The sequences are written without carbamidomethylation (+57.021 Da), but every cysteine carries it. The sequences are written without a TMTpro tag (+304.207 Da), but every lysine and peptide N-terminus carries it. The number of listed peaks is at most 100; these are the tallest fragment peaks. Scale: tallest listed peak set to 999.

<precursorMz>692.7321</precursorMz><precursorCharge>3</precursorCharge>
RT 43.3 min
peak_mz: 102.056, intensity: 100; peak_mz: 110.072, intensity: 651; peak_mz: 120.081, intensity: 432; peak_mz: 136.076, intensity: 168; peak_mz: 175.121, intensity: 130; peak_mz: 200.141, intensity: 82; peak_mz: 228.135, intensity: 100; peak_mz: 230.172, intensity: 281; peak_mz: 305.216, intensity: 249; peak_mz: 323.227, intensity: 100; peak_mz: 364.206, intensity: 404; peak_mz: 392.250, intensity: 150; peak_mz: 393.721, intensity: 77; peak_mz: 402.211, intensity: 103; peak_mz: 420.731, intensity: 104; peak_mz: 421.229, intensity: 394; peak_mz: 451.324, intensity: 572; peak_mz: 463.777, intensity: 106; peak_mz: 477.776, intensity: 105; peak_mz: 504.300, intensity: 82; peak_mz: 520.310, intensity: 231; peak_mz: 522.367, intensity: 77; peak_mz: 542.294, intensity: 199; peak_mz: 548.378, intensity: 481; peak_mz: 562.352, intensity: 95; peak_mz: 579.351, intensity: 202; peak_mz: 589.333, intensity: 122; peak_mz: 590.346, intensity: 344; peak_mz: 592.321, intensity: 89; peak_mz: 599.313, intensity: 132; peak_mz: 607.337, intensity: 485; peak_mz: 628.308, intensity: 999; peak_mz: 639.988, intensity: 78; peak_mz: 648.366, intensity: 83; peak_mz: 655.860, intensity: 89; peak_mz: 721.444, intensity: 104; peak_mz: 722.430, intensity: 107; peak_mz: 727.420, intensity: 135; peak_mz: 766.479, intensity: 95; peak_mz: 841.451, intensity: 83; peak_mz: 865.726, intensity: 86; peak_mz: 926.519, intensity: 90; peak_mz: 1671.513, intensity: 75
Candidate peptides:
1. DGIHNLENIAFPK - 0.99
Monoisotopic mass: 2075.1661 Da; Mass error: +4.0 ppm; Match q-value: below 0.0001; Observed mass: 2075.174 Da
Interpreted peaks: 110.072 = Imm-H; 451.324 = y1+; 548.378 = y2+; 120.081 = Imm-F; 364.206 = b4++; 421.229 = b5++; 590.346 = b3+; 305.216 = cleaved tag; 542.294 = b7++; 392.250 = a1+; 727.420 = b4+; 599.313 = b8++; 477.776 = b6++; 228.135 = internal NL; 102.056 = Imm-E; 766.479 = y4+; 562.352 = a3+; 655.860 = b9++; 841.451 = b5+; 200.141 = internal NL-CO

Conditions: The analysed material came from Mus musculus. Sample conditions: material: medial prefrontal cortex. Enzyme used for proteolysis: trypsin. Analysis was carried out on Orbitrap Fusion Lumos.